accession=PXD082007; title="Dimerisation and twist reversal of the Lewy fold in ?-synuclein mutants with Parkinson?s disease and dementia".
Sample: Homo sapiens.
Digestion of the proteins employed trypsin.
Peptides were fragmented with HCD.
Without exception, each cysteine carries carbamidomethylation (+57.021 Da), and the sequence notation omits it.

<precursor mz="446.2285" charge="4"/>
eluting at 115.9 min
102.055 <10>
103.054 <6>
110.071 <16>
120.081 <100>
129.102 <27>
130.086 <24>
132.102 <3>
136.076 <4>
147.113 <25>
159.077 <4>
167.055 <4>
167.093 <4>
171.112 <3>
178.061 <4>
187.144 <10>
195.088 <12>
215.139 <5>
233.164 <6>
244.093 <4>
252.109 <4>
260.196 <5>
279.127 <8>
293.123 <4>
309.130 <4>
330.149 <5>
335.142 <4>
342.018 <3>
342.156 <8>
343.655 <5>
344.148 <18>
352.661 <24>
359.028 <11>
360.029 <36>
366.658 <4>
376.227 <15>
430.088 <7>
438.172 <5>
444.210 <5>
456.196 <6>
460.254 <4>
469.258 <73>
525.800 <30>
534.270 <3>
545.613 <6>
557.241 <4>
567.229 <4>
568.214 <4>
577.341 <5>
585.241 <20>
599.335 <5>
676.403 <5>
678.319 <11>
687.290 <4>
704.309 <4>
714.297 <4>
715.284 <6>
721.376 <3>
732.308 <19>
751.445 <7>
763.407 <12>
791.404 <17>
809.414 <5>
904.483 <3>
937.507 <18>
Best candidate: FGHNEFIGETRFSLK
Confidence in the match: near certain, 99%
PTMs: none | Molecular formula: C82H120N22O23 | Calculated monoisotopic mass: 1780.8897 Da | Precursor error: -2.7 ppm | Intensity explained: 67% | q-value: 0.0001 | Species: Homo sapiens | Neutral mass: 1780.885 Da | Order not fixed by the main ion series: G2-H3, G8-E9, T10-S13
Fragment ions: 102.055 (immonium E) | 110.071 (immonium H) | 120.081 (immonium F) | 129.102 (y(1)-18) | 130.086 (y(1)-17) | 147.113 (y(1)) | 167.093 (int GH-28) | 171.112 (int IG) | 195.088 (int GH) | 244.093 (int NE) | 252.109 (int HN) | 260.196 (y(2)) | 293.123 (b(5)(2+)) | 309.130 (int GHN) | 342.156 (b(3)) | 366.658 (b(6)(2+)) | 376.227 (y(6)(2+)) | 438.172 (int GHNE) | 456.196 (b(4)) | 460.254 (y(8)-18(2+)) | 469.258 (y(8)(2+)) | 525.800 (y(9)(2+)) | 534.270 (int ETRF) | 545.613 (y(14)(3+)) | 567.229 (b(5)-18) | 568.214 (b(5)-17) | 585.241 (b(5)) | 599.335 (y(10)(2+)) | 704.309 (a(6)) | 714.297 (b(6)-18) | 715.284 (b(6)-17) | 732.308 (b(6)) | 751.445 (y(6)) | 937.507 (y(8))